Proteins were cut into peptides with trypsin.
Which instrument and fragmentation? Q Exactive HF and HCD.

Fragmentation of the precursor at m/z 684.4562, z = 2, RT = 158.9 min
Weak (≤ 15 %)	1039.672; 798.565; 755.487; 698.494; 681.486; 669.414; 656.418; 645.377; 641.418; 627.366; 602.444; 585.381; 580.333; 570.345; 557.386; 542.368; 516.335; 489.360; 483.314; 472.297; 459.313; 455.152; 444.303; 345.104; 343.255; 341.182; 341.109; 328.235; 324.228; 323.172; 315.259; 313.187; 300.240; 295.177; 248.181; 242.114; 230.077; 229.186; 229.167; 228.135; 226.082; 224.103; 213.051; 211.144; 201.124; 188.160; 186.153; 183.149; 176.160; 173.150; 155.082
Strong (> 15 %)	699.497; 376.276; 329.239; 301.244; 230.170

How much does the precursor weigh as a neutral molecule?
1366.898 Da; that is (m/z − 1.00728) times 2.

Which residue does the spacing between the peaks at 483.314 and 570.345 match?
It works out to 87.031, which fits serine (S) (residue mass 87.032).

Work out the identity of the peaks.
- 224.10: int PGS-H2O
- 230.17: whole tag
- 242.11: int PGS
- 301.24: a1
- 324.23: int PLL
- 329.24: b1
- 341.18: int PGSV
- 376.28: y1
- 483.31: b3
- 489.36: y2
- 570.35: b4
- 602.44: y3
- 641.42: a5
- 669.41: b5
- 681.49: y4-H2O
- 699.50: y4
- 798.57: y5
- 1039.67: y8

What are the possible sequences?
* (tmt)-VPGSVPLLK(tmt) [almost certain]

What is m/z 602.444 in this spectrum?
The peak at m/z 602.444 belongs to y3, i.e. the last 3 residues (LLK), charge 1+.

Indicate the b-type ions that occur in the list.
b1, b3, b4 and b5.